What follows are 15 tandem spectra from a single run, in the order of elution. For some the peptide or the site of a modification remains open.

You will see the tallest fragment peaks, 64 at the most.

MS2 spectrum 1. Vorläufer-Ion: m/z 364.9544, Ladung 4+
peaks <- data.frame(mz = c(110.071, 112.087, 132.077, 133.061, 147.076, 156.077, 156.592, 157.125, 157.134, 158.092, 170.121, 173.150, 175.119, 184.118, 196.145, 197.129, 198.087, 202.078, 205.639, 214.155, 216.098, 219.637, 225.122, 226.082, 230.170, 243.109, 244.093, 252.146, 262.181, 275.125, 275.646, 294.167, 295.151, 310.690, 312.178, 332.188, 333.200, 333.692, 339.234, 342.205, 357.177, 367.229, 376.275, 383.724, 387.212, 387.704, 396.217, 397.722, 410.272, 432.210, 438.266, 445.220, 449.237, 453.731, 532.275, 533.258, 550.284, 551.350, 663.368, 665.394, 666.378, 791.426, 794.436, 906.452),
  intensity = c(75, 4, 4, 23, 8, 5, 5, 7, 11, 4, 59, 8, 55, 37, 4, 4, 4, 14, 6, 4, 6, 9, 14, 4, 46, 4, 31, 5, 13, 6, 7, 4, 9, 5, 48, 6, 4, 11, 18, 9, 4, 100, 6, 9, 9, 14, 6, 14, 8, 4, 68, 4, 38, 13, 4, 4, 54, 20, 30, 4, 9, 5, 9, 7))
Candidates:
1. (tmt)-HALN(deam)QITHHR | high, 99%
Backbone bonds with an ion: 9 of 9
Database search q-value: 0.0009
Order taken from the database: none
Peak assignments: Imm-H = 110.071 | Imm-R-NH3 = 112.087 | y2^2 = 156.592 | y1-NH3 = 158.092 | y1 = 175.119 | b1^2 = 184.118 | internal N(deam)Q-CO = 216.098 | b2^2 = 219.637 | y3^2 = 225.122 | cleaved tag = 230.170 | internal N(deam)Q = 244.093 | internal HH = 275.125 | y4^2 = 275.646 | y2-H2O = 294.167 | y2-NH3 = 295.151 | y2 = 312.178 | y5^2 = 332.188 | b4^2 = 333.692 | a1 = 339.234 | internal LN(deam)Q = 357.177 | b1 = 367.229 | y6-H2O^2 = 387.212 | y6-NH3^2 = 387.704 | y6^2 = 396.217 | b5^2 = 397.722 | a2 = 410.272 | y3-NH3 = 432.210 | b2 = 438.266 | y7-NH3^2 = 445.220 | y3 = 449.237 | y7^2 = 453.731 | y4-H2O = 532.275 | y4-NH3 = 533.258 | y4 = 550.284 | b3 = 551.350 | y5 = 663.368 | b4 = 666.378 | y6 = 791.426 | b5 = 794.436 | y7 = 906.452

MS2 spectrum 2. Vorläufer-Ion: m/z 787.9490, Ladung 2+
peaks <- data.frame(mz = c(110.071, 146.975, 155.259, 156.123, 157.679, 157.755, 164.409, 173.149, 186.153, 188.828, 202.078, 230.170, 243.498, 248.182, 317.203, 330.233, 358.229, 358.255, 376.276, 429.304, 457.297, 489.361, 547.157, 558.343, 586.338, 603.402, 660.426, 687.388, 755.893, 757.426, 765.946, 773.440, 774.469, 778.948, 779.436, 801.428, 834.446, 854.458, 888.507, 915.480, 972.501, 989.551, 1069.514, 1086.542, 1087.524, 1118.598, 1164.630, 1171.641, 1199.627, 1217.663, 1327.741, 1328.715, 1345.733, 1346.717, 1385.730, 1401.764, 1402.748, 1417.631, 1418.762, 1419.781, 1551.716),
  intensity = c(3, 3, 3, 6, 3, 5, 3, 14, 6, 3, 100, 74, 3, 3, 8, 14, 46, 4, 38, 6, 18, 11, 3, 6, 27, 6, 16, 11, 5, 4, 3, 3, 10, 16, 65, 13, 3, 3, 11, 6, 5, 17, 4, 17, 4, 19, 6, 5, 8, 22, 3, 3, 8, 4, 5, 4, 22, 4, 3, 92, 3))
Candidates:
1. (tmt)-QVETNNGNLK(tmt) | high, 99%
Backbone bonds with an ion: 9 of 9
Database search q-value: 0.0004
Peptide ends: one end was not made by the enzyme
Order taken from the database: none
Peak assignments: cleaved tag = 230.170 | a1 = 330.233 | b1 = 358.229 | y1 = 376.276 | a2 = 429.304 | b2 = 457.297 | y2 = 489.361 | a3 = 558.343 | b3 = 586.338 | y3 = 603.402 | y4 = 660.426 | b4 = 687.388 | a5 = 773.440 | y5 = 774.469 | p-H2O^2 = 778.948 | p-NH3^2 = 779.436 | b5 = 801.428 | y6 = 888.507 | b6 = 915.480 | b7 = 972.501 | y7 = 989.551 | b8-NH3 = 1069.514 | b8 = 1086.542 | y8 = 1118.598 | b9 = 1199.627 | y9 = 1217.663

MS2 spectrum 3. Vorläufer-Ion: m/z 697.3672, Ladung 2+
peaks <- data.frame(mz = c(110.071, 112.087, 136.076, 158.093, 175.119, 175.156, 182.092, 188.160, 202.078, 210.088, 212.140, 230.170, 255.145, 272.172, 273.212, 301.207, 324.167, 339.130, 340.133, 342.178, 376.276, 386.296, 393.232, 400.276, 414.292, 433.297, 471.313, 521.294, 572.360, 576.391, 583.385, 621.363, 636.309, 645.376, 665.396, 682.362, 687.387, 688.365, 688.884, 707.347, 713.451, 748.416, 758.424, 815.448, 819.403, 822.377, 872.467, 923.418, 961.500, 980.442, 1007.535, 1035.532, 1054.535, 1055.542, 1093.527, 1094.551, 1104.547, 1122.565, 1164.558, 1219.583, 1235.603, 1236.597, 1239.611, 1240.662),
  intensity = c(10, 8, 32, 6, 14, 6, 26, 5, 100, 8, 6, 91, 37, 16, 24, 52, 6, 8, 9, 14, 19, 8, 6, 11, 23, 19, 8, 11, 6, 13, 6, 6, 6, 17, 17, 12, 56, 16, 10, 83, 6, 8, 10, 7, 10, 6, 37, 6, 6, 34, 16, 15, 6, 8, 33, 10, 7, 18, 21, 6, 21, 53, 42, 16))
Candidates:
1. (tmt)-ALGTDAGGYSPR | high, 99%
Backbone bonds with an ion: 11 of 11
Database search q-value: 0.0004
Peptide ends: one end was not made by the enzyme
Order taken from the database: none
Peak assignments: Imm-R-NH3 = 112.087 | Imm-Y = 136.076 | y1-NH3 = 158.093 | y1 = 175.119 | cleaved tag = 230.170 | y2-NH3 = 255.145 | y2 = 272.172 | a1 = 273.212 | b1 = 301.207 | y3-NH3 = 342.178 | a2 = 386.296 | b2 = 414.292 | b3 = 471.313 | b4 = 572.360 | y6 = 636.309 | b5 = 687.387 | p-H2O^2 = 688.365 | y7 = 707.347 | b6 = 758.424 | b7 = 815.448 | y8 = 822.377 | b8 = 872.467 | y9 = 923.418 | y10 = 980.442 | a9 = 1007.535 | b9 = 1035.532 | y11 = 1093.527 | b10-H2O = 1104.547 | b10 = 1122.565

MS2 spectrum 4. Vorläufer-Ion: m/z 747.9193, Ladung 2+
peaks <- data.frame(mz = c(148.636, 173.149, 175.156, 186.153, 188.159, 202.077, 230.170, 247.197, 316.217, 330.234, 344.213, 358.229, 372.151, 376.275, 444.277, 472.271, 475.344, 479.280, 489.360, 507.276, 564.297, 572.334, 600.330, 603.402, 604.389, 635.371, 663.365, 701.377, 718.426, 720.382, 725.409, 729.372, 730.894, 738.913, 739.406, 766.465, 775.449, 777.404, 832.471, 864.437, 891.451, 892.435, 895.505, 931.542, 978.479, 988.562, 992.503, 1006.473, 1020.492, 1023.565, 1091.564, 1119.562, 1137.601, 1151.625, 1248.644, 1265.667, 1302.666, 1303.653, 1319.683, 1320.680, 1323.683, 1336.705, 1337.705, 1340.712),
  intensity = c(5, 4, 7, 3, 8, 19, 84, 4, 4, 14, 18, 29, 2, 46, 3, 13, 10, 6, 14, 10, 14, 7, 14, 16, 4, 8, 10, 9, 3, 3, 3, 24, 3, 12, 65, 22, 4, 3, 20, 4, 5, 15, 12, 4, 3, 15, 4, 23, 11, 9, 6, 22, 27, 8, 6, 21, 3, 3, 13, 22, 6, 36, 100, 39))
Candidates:
1. (tmt)-NYGVGGNEVK(tmt) | high, 99%
Backbone bonds with an ion: 9 of 9
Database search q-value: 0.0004
Peptide ends: one end was not made by the enzyme
Order taken from the database: none
Peak assignments: cleaved tag = 230.170 | a1 = 316.217 | b1 = 344.213 | y1 = 376.275 | y2 = 475.344 | a2 = 479.280 | b2 = 507.276 | b3 = 564.297 | y3 = 604.389 | a4 = 635.371 | b4 = 663.365 | y4 = 718.426 | b5 = 720.382 | p-H2O^2 = 738.913 | p-NH3^2 = 739.406 | y5 = 775.449 | b6 = 777.404 | y6 = 832.471 | b7 = 891.451 | y7 = 931.542 | y8 = 988.562 | a8 = 992.503 | b8 = 1020.492 | a9 = 1091.564 | b9 = 1119.562 | y9 = 1151.625

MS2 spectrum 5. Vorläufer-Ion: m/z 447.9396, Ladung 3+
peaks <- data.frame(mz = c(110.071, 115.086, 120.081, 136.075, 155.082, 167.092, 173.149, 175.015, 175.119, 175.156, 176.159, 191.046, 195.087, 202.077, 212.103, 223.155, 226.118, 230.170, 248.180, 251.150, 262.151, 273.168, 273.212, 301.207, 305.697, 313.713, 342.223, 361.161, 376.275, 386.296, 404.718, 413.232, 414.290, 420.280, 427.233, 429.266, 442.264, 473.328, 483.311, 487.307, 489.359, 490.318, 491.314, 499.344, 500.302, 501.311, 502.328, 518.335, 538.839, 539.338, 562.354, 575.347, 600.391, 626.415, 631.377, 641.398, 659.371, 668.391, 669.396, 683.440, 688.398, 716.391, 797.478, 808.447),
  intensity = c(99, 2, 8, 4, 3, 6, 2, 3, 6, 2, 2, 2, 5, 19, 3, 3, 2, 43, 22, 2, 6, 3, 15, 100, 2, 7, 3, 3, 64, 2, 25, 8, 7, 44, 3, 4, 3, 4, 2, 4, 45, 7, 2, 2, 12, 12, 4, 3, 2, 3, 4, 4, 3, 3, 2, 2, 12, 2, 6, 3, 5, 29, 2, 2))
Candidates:
1. (tmt)-AFPNGHIK(tmt) | high, 99%
Backbone bonds with an ion: 6 of 7
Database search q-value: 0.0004
Peptide ends: one end was not made by the enzyme
Order taken from the database: F2-P3
Peak assignments: Imm-H = 110.071 | Imm-F = 120.081 | internal GH-CO = 167.092 | internal GH = 195.087 | internal PN = 212.103 | internal HI-CO = 223.155 | cleaved tag = 230.170 | internal HI = 251.150 | a1 = 273.212 | b1 = 301.207 | y3^2 = 313.713 | y4^2 = 342.223 | y1 = 376.275 | a2 = 420.280 | b6^2 = 427.233 | p-NH3^3 = 442.264 | y2 = 489.359 | y3 = 626.415 | a4 = 631.377 | b4 = 659.371 | y4 = 683.440 | a5 = 688.398 | b5 = 716.391 | y5 = 797.478

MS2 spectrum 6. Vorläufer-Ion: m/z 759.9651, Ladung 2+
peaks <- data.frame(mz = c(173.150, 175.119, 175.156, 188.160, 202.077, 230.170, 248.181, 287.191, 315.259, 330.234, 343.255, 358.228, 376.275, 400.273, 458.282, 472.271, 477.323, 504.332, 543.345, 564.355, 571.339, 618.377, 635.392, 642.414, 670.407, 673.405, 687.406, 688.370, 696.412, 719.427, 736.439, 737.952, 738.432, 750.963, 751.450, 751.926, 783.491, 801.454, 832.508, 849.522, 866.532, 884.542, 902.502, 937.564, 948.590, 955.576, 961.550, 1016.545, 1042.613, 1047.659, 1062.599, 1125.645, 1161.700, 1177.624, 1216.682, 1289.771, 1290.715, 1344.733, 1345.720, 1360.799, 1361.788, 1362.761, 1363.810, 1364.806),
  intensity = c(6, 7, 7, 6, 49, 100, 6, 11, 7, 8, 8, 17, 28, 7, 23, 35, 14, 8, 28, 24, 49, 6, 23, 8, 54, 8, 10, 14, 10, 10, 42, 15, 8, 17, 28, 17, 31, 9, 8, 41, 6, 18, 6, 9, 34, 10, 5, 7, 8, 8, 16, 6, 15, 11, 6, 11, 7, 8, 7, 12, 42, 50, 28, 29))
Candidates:
1. (tmt)-GANVVLTASTK(tmt) | high, 99%
Backbone bonds with an ion: 10 of 10
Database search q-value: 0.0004
Peptide ends: one end was not made by the enzyme
Order taken from the database: none
Peak assignments: cleaved tag = 230.170 | b1 = 287.191 | a2 = 330.234 | b2 = 358.228 | y1 = 376.275 | b3 = 472.271 | y2 = 477.323 | a4 = 543.345 | y3 = 564.355 | b4 = 571.339 | y4 = 635.392 | a5 = 642.414 | b5 = 670.407 | y5 = 736.439 | p-H2O^2 = 750.963 | p-NH3^2 = 751.450 | b6 = 783.491 | y6 = 849.522 | b7-H2O = 866.532 | b7 = 884.542 | b8-H2O = 937.564 | y7 = 948.590 | b8 = 955.576 | b9 = 1042.613 | y8 = 1047.659 | b10-H2O = 1125.645 | y9 = 1161.700

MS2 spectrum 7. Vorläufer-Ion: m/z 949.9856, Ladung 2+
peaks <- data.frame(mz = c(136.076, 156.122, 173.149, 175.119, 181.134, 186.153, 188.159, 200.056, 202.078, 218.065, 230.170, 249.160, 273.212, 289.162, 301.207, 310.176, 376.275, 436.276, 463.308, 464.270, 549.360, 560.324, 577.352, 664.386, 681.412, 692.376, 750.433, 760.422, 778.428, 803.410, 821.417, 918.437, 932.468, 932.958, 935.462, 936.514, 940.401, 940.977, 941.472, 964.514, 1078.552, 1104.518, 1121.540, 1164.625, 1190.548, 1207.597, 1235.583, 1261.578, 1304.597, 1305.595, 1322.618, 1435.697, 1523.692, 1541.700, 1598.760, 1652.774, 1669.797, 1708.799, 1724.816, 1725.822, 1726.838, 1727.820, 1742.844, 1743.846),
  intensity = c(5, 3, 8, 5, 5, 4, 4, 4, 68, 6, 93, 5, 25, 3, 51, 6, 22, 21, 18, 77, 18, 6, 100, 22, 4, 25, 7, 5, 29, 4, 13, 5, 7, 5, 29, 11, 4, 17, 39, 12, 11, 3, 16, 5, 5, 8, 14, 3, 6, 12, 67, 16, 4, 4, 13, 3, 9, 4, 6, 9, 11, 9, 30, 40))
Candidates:
1. (tmt)-AYISNWNEDNSK(tmt) | high, 99%
Backbone bonds with an ion: 11 of 11
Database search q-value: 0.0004
Peptide ends: one end was not made by the enzyme
Order taken from the database: none
Peak assignments: Imm-Y = 136.076 | cleaved tag = 230.170 | a1 = 273.212 | b1 = 301.207 | y1 = 376.275 | a2 = 436.276 | y2 = 463.308 | b2 = 464.270 | a3 = 549.360 | y3-NH3 = 560.324 | b3 = 577.352 | b4 = 664.386 | y4 = 692.376 | a5 = 750.433 | b5-H2O = 760.422 | b5 = 778.428 | y5-H2O = 803.410 | y5 = 821.417 | y6-NH3 = 918.437 | y6 = 935.462 | a6 = 936.514 | p-H2O^2 = 940.977 | p-NH3^2 = 941.472 | b6 = 964.514 | b7 = 1078.552 | y7-NH3 = 1104.518 | y7 = 1121.540 | b8 = 1207.597 | y8 = 1235.583 | b9-H2O = 1304.597 | b9-NH3 = 1305.595 | b9 = 1322.618 | y10 = 1435.697 | b11 = 1523.692 | y11 = 1598.760

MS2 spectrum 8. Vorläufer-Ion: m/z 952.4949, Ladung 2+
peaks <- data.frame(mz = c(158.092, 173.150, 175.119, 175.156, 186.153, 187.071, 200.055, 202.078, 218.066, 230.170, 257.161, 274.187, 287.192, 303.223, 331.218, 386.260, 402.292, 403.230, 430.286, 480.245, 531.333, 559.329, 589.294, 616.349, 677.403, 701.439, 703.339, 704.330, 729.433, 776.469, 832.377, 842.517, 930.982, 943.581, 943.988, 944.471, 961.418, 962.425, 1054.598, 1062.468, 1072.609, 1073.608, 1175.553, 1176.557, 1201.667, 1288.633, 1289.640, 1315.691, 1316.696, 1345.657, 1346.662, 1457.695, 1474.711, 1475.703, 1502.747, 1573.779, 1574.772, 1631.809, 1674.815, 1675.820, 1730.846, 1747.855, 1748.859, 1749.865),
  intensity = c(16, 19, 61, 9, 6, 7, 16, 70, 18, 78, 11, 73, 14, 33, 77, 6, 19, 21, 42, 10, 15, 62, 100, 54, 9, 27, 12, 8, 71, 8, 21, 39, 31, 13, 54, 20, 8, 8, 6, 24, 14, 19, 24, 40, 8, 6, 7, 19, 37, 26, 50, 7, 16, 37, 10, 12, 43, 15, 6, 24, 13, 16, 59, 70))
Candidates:
1. (tmt)-TVEGIITEQN(deam)GEEVR | fairly high, 95%
2. (tmt)-TVEGIITEQ(deam)NGEEVR | very low, 5%
Backbone bonds with an ion: 12 of 14
Order taken from the database: Q9-N10, G11-E12
Peak assignments under the best match: y1-NH3 = 158.092 | y1 = 175.119 | internal EG = 187.071 | cleaved tag = 230.170 | y2-NH3 = 257.161 | y2 = 274.187 | a1 = 303.223 | b1 = 331.218 | a2 = 402.292 | y3 = 403.230 | b2 = 430.286 | a3 = 531.333 | b3 = 559.329 | y5 = 589.294 | b4 = 616.349 | a5 = 701.439 | b5 = 729.433 | y7 = 832.377 | b6 = 842.517 | p-NH3^2 = 943.988 | y8 = 961.418 | y8+i = 962.425 | b8-H2O = 1054.598 | y9 = 1062.468 | b8 = 1072.609 | b8+i = 1073.608 | y10 = 1175.553 | y11 = 1288.633 | y11+i = 1289.640 | b10 = 1315.691 | y12 = 1345.657 | y13 = 1474.711 | y14 = 1573.779

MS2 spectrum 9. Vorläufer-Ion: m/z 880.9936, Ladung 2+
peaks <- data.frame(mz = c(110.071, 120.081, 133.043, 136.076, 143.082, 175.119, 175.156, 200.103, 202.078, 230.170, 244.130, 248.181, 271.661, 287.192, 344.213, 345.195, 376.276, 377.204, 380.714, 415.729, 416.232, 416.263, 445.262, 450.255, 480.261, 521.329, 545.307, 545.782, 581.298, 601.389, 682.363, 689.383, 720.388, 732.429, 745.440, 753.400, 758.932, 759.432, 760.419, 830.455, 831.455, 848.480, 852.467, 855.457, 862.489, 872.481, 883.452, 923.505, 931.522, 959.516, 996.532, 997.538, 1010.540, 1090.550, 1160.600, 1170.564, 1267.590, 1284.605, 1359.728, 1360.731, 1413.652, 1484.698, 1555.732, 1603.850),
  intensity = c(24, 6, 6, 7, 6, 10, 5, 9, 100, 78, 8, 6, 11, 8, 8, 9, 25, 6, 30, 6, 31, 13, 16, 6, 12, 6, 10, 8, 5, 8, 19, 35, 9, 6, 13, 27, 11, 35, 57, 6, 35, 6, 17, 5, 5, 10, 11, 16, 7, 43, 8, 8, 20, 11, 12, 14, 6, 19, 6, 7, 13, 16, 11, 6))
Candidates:
1. (tmt)-GYGVNYIYK(tmt)PQ picked at isotope +1 | medium, 80%
Peak assignments: Imm-Y = 136.076 | cleaved tag = 230.170 | y2 = 244.130 | b1 = 287.192 | b2 = 450.255 | y3 = 601.389 | b5 = 720.388 | b9^2 = 758.932 | b9^2+i = 759.432 | a6 = 855.457 | b6 = 883.452 | b7 = 996.532 | b7+i = 997.538

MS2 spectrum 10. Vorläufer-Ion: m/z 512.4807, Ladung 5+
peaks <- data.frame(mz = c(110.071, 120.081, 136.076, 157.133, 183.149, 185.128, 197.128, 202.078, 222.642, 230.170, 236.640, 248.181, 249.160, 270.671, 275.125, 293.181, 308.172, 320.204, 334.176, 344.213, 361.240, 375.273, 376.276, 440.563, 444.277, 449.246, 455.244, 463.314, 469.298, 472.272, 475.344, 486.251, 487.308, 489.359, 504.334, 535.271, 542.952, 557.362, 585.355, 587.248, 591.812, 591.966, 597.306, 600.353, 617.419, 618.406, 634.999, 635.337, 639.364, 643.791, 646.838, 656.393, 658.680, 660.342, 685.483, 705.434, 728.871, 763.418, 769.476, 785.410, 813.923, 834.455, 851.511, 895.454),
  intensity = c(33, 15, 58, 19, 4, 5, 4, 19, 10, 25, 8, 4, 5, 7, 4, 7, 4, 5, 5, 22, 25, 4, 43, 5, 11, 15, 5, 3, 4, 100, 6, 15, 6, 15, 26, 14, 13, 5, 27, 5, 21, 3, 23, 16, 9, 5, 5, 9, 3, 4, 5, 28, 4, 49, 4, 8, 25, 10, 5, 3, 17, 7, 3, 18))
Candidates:
1. (tmt)-NQLAIYGIHHLGDEEIQK(tmt) plus a sodium ion in place of a proton (+21.982 Da), site not determined | fairly high, 90%
Peak assignments: Imm-H = 110.071 | Imm-Y = 136.076 | internal LA-CO = 157.133 | internal LA = 185.128 | cleaved tag = 230.170 | internal HH = 275.125 | internal GIH = 308.172 | internal IYG = 334.176 | b1 = 344.213 | y1 = 376.276 | y9^3 = 440.563 | a2 = 444.277 | y5^2 = 449.246 | b2-NH3 = 455.244 | b2 = 472.272 | y10^3 = 486.251 | y2-NH3 = 487.308 | y2 = 504.334 | y7^2 = 535.271 | y12^3 = 542.952 | a3 = 557.362 | b3 = 585.355 | y8^2 = 591.812 | y13^3 = 597.306 | y3 = 617.419 | y14^3 = 634.999 | y14^3+i = 635.337 | b4-NH3 = 639.364 | b4 = 656.393 | y15^3 = 658.680 | y9^2 = 660.342 | y10^2 = 728.871 | b5 = 769.476 | y11^2 = 785.410 | y12^2 = 813.923 | y13^2 = 895.454

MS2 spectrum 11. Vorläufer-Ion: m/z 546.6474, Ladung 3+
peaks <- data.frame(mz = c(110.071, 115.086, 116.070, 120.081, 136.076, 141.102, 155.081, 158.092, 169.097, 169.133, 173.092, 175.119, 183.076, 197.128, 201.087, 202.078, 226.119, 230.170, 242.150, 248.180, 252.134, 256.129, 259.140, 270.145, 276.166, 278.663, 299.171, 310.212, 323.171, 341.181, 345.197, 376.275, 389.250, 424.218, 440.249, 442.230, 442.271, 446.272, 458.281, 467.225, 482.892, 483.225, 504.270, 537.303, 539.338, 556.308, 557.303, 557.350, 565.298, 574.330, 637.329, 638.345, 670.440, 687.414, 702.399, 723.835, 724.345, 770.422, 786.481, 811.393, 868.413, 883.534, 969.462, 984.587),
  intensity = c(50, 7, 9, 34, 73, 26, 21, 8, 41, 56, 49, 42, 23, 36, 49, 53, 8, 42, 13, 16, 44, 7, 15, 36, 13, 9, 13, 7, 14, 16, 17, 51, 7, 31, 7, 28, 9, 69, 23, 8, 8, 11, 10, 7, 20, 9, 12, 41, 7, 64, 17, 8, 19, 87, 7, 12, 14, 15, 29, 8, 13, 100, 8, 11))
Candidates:
1. EALPATATPVLQGITR | high, 99%
Backbone bonds with an ion: 10 of 15
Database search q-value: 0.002
Order taken from the database: E1-A2, L3-A7
Peak assignments: y1-NH3 = 158.092 | a2 = 173.092 | y1 = 175.119 | b2-H2O = 183.076 | b2 = 201.087 | internal PAT-H2O = 252.134 | y2-NH3 = 259.140 | internal PAT = 270.145 | y2 = 276.166 | y5-H2O^2 = 278.663 | internal LQG = 299.171 | internal PVL = 310.212 | internal PATA = 341.181 | y3 = 389.250 | internal PATAT = 442.230 | y8^2 = 442.271 | y4 = 446.272 | y5-NH3 = 557.303 | b6-H2O = 565.298 | y5 = 574.330 | y6 = 687.414 | y7 = 786.481 | y8 = 883.534 | y9 = 984.587

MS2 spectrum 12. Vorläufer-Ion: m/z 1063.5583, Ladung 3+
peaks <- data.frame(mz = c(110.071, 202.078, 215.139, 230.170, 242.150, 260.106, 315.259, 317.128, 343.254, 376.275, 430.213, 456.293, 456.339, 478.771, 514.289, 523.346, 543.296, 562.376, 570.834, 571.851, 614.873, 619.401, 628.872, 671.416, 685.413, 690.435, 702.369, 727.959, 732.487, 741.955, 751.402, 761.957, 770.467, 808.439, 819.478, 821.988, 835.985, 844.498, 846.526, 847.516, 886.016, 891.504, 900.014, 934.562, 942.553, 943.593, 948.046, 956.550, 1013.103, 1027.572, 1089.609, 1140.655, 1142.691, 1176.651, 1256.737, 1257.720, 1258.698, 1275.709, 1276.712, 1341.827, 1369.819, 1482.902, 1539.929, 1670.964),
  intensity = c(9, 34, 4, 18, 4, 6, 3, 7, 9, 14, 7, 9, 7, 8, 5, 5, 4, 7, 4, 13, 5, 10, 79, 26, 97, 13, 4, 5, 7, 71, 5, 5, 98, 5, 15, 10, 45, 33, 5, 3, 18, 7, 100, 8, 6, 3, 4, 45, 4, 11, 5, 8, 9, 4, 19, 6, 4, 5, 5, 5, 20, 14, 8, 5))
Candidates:
1. (tmt)-ILYLNNESVC(cam)VN(deam)GNDILAHEQSVK(tmt) | medium, 75%
2. (tmt)-ILYLNNESVC(cam)VNGN(deam)DILAHEQSVK(tmt) | very low, 15%
Peak assignments under the best match: Imm-H = 110.071 | cleaved tag = 230.170 | a1 = 315.259 | b1 = 343.254 | y1 = 376.275 | b2 = 456.339 | y6^2 = 478.771 | y7^2 = 514.289 | y3 = 562.376 | y8^2 = 570.834 | b3 = 619.401 | y4 = 690.435 | b4 = 732.487 | y5 = 819.478 | b5 = 846.526 | b6-H2O = 942.553 | y7 = 1027.572 | b7 = 1089.609 | y8 = 1140.655 | b8 = 1176.651 | b9-NH3 = 1258.698 | b9 = 1275.709 | b9+i = 1276.712

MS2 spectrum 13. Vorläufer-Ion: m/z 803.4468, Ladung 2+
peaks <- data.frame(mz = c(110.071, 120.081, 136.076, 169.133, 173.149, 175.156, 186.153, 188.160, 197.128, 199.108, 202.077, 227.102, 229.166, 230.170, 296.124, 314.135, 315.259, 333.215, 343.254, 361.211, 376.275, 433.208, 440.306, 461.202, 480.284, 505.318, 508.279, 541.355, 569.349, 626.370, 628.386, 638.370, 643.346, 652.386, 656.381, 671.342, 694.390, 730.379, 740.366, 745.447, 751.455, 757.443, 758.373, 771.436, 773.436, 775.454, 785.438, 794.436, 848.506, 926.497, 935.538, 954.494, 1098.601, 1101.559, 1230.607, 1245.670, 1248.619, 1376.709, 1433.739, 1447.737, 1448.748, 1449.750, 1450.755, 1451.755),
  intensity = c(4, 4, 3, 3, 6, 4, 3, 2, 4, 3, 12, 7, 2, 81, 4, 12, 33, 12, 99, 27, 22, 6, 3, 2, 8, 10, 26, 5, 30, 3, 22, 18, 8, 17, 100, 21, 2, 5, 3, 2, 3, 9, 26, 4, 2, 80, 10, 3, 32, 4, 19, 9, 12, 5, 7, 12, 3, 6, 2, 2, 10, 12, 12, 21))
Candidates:
1. (tmt)-MFYSPVFEK(tmt) | fairly high, 90%
Backbone bonds with an ion: 8 of 8
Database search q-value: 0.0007
Peptide ends: one end was not made by the enzyme
Order taken from the database: none
Peak assignments: Imm-F = 120.081 | Imm-Y = 136.076 | cleaved tag = 230.170 | a1 = 333.215 | b1 = 361.211 | y1 = 376.275 | a2 = 480.284 | y2 = 505.318 | b2 = 508.279 | a3 = 643.346 | y3 = 652.386 | b3 = 671.342 | a4 = 730.379 | b4-H2O = 740.366 | y4 = 751.455 | b4 = 758.373 | p-H2O^2 = 794.436 | y5 = 848.506 | a6 = 926.497 | y6 = 935.538 | b6 = 954.494 | y7 = 1098.601 | b7 = 1101.559 | b8 = 1230.607 | y8 = 1245.670

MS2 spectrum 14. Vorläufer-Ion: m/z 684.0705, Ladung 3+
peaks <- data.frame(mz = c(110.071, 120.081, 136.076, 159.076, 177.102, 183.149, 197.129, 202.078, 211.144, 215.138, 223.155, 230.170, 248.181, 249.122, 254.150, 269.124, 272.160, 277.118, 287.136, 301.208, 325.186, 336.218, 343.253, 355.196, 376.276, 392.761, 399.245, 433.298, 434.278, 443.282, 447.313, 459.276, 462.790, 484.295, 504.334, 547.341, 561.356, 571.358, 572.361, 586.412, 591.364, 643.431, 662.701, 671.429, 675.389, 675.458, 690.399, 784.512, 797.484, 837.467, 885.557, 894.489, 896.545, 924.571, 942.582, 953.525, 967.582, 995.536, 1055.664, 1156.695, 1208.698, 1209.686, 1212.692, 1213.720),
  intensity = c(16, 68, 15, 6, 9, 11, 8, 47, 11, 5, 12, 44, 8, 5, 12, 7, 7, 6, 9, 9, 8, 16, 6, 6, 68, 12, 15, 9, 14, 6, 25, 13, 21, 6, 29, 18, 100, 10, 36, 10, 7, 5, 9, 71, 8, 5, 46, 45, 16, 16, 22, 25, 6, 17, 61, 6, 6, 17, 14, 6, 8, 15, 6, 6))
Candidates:
1. (tmt)-TQIVITGITGFEGGAK(tmt) | high, 99%
Backbone bonds with an ion: 14 of 15
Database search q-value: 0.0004
Peptide ends: one end was not made by the enzyme
Order taken from the database: T1-Q2
Peak assignments: Imm-F = 120.081 | internal TG = 159.076 | internal IT-H2O = 197.129 | internal IT = 215.138 | cleaved tag = 230.170 | internal FE-CO = 249.122 | internal ITG-H2O = 254.150 | internal ITG = 272.160 | internal FE = 277.118 | y1 = 376.276 | y2 = 447.313 | b2 = 459.276 | y3 = 504.334 | y4 = 561.356 | b3 = 572.361 | a4 = 643.431 | b4 = 671.429 | y5 = 690.399 | b5 = 784.512 | y6 = 837.467 | b6 = 885.557 | y7 = 894.489 | b7-H2O = 924.571 | b7 = 942.582 | y8 = 995.536 | b8 = 1055.664

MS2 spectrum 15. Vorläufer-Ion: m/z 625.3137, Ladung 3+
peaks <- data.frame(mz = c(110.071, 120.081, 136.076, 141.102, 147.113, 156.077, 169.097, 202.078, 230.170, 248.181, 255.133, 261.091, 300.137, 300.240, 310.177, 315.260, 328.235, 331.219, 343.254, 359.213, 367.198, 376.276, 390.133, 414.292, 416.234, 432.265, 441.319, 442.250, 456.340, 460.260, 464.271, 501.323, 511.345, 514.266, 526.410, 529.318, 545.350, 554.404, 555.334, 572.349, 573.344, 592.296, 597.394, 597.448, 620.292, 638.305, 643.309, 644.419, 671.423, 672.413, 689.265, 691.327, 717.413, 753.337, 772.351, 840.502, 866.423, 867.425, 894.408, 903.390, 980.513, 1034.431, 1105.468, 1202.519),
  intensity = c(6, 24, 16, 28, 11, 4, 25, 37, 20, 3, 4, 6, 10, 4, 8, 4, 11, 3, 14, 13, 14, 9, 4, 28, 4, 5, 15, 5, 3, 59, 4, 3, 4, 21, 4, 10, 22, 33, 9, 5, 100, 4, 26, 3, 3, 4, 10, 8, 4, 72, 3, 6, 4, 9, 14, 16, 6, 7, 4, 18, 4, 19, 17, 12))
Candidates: unidentified

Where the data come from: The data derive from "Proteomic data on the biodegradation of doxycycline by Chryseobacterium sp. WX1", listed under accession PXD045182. Taxon: Chryseobacterium sp. P567. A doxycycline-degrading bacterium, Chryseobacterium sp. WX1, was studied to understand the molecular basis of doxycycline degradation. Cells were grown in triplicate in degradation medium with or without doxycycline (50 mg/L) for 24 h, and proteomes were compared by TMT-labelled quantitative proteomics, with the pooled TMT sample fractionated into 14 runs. Recorded for this sample: strain: WX1; material: cells; time: 24 h; medium: doxycycline degradation medium. Enzyme: trypsin. Acquisition: HCD on Orbitrap Exploris 480.